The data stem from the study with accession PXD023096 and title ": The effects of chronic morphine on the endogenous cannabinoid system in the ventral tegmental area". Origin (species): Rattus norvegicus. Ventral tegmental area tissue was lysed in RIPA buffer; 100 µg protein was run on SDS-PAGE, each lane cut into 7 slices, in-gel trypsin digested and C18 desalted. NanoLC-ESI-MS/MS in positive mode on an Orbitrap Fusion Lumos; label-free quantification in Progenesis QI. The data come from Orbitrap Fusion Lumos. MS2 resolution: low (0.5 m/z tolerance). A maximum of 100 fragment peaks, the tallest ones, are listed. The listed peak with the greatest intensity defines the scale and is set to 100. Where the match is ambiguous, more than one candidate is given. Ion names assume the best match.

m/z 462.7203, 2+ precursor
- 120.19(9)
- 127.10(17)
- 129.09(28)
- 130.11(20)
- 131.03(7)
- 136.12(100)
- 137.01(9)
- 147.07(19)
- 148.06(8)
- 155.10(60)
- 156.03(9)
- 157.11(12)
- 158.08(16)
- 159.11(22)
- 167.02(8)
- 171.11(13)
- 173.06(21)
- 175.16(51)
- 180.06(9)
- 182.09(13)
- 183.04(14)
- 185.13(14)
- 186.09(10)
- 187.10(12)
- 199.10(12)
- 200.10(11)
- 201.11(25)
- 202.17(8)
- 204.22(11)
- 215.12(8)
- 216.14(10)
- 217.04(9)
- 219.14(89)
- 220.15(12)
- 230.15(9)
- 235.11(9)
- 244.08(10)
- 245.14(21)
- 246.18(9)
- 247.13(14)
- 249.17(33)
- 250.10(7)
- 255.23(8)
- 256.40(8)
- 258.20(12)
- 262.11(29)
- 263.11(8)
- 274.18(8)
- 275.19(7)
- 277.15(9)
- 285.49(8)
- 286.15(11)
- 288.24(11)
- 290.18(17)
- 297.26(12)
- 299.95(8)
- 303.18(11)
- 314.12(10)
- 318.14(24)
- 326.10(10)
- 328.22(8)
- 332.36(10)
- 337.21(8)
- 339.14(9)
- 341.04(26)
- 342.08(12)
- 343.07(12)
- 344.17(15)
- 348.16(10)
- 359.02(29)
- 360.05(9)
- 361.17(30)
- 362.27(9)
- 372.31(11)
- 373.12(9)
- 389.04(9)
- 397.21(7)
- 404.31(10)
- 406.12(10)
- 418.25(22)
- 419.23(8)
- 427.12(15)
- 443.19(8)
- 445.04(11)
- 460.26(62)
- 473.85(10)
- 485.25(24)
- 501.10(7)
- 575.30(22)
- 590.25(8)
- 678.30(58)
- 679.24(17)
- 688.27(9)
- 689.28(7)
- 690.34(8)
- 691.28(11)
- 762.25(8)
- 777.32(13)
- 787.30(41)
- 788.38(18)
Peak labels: 175.16 y1, 262.11 y2, 361.17 y3, 460.26 y4, 575.30 y5, 678.30 y6, 777.32 y7, 247.13 b2, 157.11 y1-H2O, 158.08 y1-NH3, 244.08 y2-H2O, 245.14 y2-NH3, 344.17 y3-NH3, 443.19 y4-NH3, 219.14 a2, 362.27 y3 M+1, 679.24 y6 M+1
Call: M[Oxidation]VCDVVSR
Certainty: high, 99%
Modified residues: oxidation on M1; Formula: C36H65N11O13S2; Calculated monoisotopic mass: 923.4205 Da; Mass error: +6.0 ppm; Explained intensity: 29%; Bond coverage: 7 of 7; Protein: Guanine nucleotide-binding protein G(o) subunit alpha (Gnao1, P59215); Order taken from the database: none